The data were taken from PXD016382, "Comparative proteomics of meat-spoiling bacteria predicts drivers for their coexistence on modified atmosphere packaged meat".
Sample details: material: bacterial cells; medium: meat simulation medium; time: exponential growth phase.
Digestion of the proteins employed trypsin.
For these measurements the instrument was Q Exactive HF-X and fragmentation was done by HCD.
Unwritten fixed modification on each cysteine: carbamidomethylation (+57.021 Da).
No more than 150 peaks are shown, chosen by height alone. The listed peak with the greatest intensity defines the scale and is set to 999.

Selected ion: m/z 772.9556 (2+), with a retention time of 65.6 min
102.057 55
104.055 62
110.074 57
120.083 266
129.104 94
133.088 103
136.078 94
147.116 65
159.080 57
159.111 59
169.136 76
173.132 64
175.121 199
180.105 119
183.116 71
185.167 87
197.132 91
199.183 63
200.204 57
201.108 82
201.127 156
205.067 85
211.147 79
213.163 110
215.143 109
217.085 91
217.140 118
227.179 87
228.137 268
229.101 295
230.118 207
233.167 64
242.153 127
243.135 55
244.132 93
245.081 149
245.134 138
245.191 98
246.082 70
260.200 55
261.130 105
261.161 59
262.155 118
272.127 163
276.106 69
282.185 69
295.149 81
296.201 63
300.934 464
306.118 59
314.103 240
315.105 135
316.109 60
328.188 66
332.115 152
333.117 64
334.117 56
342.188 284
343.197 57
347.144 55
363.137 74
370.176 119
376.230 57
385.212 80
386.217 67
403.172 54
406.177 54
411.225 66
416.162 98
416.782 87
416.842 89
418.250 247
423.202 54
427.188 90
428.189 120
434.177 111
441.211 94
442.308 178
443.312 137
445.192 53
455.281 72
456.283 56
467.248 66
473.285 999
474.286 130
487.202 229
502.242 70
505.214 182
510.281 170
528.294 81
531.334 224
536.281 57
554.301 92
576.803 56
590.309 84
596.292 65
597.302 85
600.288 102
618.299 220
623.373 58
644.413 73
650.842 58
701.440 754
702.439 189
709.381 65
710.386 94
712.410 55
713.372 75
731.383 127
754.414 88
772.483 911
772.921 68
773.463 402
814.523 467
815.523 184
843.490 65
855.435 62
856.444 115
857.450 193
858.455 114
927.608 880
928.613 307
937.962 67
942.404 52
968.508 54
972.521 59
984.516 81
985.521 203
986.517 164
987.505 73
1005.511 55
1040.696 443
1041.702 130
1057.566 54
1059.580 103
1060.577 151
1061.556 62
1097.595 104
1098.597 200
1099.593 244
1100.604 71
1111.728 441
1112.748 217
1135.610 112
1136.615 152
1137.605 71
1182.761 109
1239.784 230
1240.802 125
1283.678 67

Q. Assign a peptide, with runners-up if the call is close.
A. TGM(+15.99)GAAILLGILGVSR
ID confidence: 99%

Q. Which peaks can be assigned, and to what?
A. M immonium (104.06), b2+ (159.08), y1+ (175.12), GVS internal (244.13), y2+ (262.16), M(+15.99)GA internal (276.11), b3+ (306.12), M(+15.99)GAA internal (347.14), b4+ (363.14), b5-CH4SO+ (370.18), a5+ (406.18), b5-H2O+ (416.16), y4+ (418.25), b5+ (434.18), b6-CH4SO+ (441.21), b6-H2O+ (487.20), b6+ (505.21), y5+ (531.33), b7-CH4SO+ (554.30), b7-H2O+ (600.29), b7+ (618.30), y6+ (644.41), y7+ (701.44), y7+ M+1 (702.44), b8-H2O+ (713.37), b8+ (731.38), y8+ (814.52), y8+ M+1 (815.52), y9+ (927.61), y9+ M+1 (928.61), y10+ (1040.70), y10+ M+1 (1041.70), y11+ (1111.73), y12+ (1182.76), y13+ (1239.78)

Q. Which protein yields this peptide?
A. Tyrosine-protein phosphatase (RAK27_10995, A0AAW9K7F6, Carnobacterium maltaromaticum), residues 152 to 167.

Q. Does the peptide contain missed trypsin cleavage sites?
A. No.

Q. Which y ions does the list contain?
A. y1, y2, y4, y5, y6, y7, y8, y9, y10, y11, y12 and y13.

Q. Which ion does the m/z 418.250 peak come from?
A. The peak at m/z 418.250 is y4+: the last 4 residues (GVSR), charge 1+.